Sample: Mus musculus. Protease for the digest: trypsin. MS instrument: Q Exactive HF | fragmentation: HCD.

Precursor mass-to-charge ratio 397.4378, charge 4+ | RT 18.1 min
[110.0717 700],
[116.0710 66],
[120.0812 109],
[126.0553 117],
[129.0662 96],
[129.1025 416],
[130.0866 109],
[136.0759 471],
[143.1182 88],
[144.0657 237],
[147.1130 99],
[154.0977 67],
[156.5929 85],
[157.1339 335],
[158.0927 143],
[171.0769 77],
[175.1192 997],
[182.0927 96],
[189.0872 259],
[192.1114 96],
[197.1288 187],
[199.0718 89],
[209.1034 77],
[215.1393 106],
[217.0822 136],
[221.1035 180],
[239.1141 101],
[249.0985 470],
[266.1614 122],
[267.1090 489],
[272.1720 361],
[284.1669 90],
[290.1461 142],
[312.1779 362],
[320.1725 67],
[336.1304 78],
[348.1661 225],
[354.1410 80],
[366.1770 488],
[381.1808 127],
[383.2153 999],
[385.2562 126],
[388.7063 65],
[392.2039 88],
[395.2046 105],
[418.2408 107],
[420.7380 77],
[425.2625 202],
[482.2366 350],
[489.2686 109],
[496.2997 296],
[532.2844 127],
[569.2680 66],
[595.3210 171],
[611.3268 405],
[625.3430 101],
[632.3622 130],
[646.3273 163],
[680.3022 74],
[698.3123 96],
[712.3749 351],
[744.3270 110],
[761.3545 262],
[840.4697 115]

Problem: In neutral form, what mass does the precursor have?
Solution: Evaluating 4 × (m/z − 1.00728) gives 1585.722 Da.

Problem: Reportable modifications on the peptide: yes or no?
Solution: No.

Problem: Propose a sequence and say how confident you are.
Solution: {"EHVMSEIDNNKDR": "99%"}

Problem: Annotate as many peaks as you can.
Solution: 175.1192 y1, 110.0717 imm(H), 267.1090 b2, 366.1770 b3, 249.0985 b2-18, 761.3545 y6, 348.1661 b3-18, 646.3273 y5, 158.0927 y1-17, 290.1461 y2, 381.1808 y6^2, 532.2844 y4, 744.3270 y6-17, 418.2408 y3, 239.1141 a2

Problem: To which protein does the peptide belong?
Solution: Nucleobindin-2 (Nucb2, P81117), residues 299 to 311.

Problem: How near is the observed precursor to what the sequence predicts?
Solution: The calculated m/z comes out at 397.4361, for an error of +4.2 ppm.

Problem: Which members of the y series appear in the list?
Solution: y1, y2, y3, y4, y5 and y6.

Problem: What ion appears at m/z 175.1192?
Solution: m/z: 175.1192 | Ion: y1 | Description: the last residue (R), charge 1+